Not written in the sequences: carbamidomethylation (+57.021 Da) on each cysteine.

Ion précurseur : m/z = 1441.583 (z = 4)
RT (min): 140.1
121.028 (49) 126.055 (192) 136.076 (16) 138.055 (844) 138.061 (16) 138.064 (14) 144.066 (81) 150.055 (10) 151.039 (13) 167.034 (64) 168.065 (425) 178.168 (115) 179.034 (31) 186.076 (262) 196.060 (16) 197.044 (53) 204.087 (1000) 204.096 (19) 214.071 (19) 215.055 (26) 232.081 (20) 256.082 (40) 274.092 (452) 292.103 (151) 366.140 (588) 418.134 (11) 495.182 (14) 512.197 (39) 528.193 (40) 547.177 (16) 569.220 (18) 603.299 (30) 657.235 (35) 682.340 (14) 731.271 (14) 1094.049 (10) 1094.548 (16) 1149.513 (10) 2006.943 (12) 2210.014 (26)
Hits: no confident match

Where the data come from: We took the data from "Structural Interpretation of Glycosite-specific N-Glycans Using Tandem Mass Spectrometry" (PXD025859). The sample: organism: Mus musculus; material: brain; treatment: untreated; extract: C18 desalting, MAX then HILIC glycopeptide enrichment. The peptides come from proteins digested with trypsin. Instrument: Orbitrap Fusion Lumos; fragmentation: HCD.